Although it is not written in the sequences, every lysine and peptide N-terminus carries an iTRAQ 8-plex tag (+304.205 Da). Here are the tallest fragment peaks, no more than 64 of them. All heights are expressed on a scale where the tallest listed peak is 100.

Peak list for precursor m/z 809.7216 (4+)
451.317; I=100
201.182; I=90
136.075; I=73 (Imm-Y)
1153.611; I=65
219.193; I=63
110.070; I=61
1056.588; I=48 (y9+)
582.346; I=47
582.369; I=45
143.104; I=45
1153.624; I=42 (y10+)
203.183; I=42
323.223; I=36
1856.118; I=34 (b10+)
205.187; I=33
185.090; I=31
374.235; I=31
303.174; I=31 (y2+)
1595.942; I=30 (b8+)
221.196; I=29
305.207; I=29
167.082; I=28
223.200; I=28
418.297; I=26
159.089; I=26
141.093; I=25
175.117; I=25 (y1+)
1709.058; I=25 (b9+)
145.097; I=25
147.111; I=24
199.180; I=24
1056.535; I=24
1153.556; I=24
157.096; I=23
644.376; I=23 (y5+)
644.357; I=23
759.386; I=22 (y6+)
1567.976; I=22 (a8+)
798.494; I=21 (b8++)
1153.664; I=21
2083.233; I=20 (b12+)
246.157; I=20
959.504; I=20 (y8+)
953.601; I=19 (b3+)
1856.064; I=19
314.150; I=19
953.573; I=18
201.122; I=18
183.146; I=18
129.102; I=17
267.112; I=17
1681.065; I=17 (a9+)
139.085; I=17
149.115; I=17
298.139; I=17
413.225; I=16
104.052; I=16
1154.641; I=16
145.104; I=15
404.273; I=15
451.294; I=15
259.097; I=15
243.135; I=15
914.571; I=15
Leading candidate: KTDLRPIYIFVQPPSLDVLEQR (confidence 0.99)
Intensity explained: 25%; Bond coverage: 11 of 21; From protein: guanylate kinase (GUK1, A0ABI7ZRL9); Location: 212-233; Species: Felis catus; Precursor neutral mass: 3234.857 Da

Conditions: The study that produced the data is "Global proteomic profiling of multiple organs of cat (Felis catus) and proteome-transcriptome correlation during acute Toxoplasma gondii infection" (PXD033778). The material is from Felis catus. The sample: time: 7 days post-infection. The peptides come from proteins digested with trypsin. Data were collected on TripleTOF 5600.